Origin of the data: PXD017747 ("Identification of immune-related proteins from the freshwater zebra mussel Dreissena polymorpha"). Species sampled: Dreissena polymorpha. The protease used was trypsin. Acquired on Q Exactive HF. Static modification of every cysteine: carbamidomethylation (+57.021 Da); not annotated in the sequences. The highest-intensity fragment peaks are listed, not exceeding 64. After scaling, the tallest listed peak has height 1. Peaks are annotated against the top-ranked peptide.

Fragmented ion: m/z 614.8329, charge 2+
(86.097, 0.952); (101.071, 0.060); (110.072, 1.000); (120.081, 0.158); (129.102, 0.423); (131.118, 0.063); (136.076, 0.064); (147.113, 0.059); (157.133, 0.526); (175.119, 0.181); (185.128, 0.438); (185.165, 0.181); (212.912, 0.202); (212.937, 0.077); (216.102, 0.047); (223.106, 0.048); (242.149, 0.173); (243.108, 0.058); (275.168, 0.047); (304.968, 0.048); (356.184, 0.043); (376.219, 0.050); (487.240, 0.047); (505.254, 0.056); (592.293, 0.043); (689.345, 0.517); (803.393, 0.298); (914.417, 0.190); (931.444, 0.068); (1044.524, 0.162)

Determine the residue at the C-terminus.
Lysine [K].

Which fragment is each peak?
y1	147.113
y2	275.168
y3	376.219
y4	505.254
y5	592.293
y6	689.345
y7	803.393
y8	931.444
y9	1044.524
b2	185.128
y1-H2O	129.102
y8-NH3	914.417
a2	157.133
IQ internal	242.149
QN internal	243.108
imm L/I	86.097
imm Q	101.071

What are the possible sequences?
1. AIIQNPSETQK (99%)

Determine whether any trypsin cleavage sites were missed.
It has none.

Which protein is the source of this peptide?
Peptidase M24 domain-containing protein (DPMN_031729, A0A9D4M2N9), residues 199 to 209.

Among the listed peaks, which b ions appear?
b2.